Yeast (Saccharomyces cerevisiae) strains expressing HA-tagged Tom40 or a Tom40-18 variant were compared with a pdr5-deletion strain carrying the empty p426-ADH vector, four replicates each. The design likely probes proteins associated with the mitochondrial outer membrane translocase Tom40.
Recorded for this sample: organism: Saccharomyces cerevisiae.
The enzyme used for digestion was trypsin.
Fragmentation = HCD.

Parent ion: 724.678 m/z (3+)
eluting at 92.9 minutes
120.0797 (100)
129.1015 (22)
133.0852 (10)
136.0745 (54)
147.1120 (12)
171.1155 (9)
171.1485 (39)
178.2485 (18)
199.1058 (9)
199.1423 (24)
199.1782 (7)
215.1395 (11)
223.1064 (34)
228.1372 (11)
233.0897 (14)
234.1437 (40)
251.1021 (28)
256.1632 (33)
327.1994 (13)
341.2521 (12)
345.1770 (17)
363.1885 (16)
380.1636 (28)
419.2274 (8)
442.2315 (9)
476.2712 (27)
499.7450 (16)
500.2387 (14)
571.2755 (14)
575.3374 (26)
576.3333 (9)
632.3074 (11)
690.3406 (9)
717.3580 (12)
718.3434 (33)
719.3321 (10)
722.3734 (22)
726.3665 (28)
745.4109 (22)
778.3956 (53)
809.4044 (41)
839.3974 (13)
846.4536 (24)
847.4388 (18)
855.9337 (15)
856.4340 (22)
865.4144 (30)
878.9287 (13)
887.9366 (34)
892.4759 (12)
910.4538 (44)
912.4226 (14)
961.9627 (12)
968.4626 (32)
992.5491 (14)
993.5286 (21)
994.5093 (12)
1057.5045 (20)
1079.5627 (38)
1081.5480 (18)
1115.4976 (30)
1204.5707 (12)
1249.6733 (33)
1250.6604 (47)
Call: YSFPTKDEFFTSM(+15.99)VLESK
How sure: almost certain, 99%
Lower-ranked matches: none found
Modified residues: oxidation on M13
Molecular formula: C100H146N20O32S
Bond coverage: 13 of 17
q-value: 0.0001
Assignments:
120.0797 (100) immonium F
129.1015 (22) y1-18
133.0852 (10) n/a
136.0745 (54) immonium Y
147.1120 (12) y1
171.1155 (9) n/a
171.1485 (39) n/a
178.2485 (18) n/a
199.1058 (9) int(PT)
199.1423 (24) n/a
199.1782 (7) n/a
215.1395 (11) n/a
223.1064 (34) a2
228.1372 (11) n/a
233.0897 (14) b2-18
234.1437 (40) y2
251.1021 (28) b2
256.1632 (33) n/a
327.1994 (13) int(PTK)
341.2521 (12) n/a
345.1770 (17) y3-18
363.1885 (16) y3
380.1636 (28) b3-18
419.2274 (8) n/a
442.2315 (9) int(PTKD)
476.2712 (27) y4
499.7450 (16) n/a
500.2387 (14) n/a
571.2755 (14) n/a
575.3374 (26) y5
576.3333 (9) n/a
632.3074 (11) n/a
690.3406 (9) n/a
717.3580 (12) n/a
718.3434 (33) int(PTKDEF)
719.3321 (10) n/a
722.3734 (22) y6
726.3665 (28) n/a
745.4109 (22) y7-64
778.3956 (53) n/a
809.4044 (41) y7
839.3974 (13) b7
846.4536 (24) y8-64
847.4388 (18) n/a
855.9337 (15) y15-64^2
856.4340 (22) y15-64^2+i
865.4144 (30) n/a
878.9287 (13) y15-18^2
887.9366 (34) y15^2
892.4759 (12) n/a
910.4538 (44) y8
912.4226 (14) n/a
961.9627 (12) n/a
968.4626 (32) n/a
992.5491 (14) n/a
993.5286 (21) y9-64
994.5093 (12) n/a
1057.5045 (20) y9
1079.5627 (38) n/a
1081.5480 (18) n/a
1115.4976 (30) b9
1204.5707 (12) y10
1249.6733 (33) n/a
1250.6604 (47) n/a